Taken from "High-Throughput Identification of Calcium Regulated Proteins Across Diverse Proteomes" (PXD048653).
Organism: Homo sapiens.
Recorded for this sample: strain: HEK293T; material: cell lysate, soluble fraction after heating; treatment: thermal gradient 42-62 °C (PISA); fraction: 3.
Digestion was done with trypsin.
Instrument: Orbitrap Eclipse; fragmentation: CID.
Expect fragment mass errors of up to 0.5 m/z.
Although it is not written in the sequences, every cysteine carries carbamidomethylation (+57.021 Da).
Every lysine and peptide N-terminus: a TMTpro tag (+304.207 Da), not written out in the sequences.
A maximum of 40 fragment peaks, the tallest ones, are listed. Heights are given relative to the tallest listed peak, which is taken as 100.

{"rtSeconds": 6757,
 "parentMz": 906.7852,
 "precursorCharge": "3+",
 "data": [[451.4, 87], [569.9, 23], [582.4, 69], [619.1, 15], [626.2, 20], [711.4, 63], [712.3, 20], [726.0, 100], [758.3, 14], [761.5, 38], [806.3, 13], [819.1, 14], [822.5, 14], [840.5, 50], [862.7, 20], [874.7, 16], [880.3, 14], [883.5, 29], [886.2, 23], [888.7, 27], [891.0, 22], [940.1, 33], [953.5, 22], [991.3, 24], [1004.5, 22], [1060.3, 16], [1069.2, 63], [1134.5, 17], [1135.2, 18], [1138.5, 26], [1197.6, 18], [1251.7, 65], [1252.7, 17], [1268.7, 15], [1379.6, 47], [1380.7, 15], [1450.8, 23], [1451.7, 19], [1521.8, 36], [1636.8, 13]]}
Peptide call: NLSNEEM[Oxidation]IQAADELEEMK
Reliability: firm, 99%
Modified residues: oxidation on M7; Molecular formula: C101[13C]14H190N24[15N]4O42S2; Error: -1.7 ppm; Matched intensity: 83%; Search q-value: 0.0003; Protein match: Transcription elongation factor A protein-like 1 (TCEAL1, Q15170); Protein positions: 121-138; Species: Homo sapiens; Precursor neutral mass: 2717.334 Da
Explained peaks:
726.0  b10^2
451.4  y1
582.4  y2
1251.7  b8
1069.2  b16^2
711.4  y3
840.5  y4
1379.6  b9
761.5  b11^2
1521.8  b11
940.1  b14^2
883.5  b13^2
1138.5  b7
569.9  b7^2
1450.8  b10
953.5  y5
1004.5  b15^2
712.3  y3 13C
1451.7  b10 13C
1197.6  y7
1134.5  b17^2
1252.7  b8 13C
874.7  b13-H2O^2
1060.3  b16-H2O^2
1380.7  b9 13C
1268.7  y8
819.1  b12^2
822.5  y4-H2O
1636.8  b12